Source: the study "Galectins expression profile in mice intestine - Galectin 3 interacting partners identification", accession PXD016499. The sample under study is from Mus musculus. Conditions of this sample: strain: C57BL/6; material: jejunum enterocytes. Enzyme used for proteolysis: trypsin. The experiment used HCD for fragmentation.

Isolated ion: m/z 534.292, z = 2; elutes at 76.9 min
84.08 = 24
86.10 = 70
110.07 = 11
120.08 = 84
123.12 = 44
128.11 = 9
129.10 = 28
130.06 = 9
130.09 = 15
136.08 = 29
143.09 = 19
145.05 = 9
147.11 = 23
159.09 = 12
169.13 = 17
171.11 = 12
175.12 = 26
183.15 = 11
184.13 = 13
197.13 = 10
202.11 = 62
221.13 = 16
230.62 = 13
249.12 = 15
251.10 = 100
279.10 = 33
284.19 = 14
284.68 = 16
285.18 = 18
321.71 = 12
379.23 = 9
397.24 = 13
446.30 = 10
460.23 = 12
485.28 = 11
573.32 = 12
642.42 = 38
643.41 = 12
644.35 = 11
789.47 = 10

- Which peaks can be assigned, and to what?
  * 251.10 = a2
* 120.08 = imm. F
* 86.10 = imm. L/I
* 642.42 = y6
* 279.10 = b2
* 136.08 = imm. Y
* 129.10 = y1-H2O
* 84.08 = imm. K-NH3
* 147.11 = y1
* 169.13 = int PV-CO
* 130.09 = y1-NH3
* 397.24 = int PVSL
* 321.71 = y6++
* 446.30 = y4
* 197.13 = int PV

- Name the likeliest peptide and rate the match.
  DYFPVSLVK
Match probability: 95%

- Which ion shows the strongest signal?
  Identity of m/z 251.10: a2 - the first 2 residues (DY), charge 1+, minus CO.

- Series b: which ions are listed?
  b2.

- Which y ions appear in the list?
  y1, y4 and y6.

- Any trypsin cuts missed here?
  Count: 0.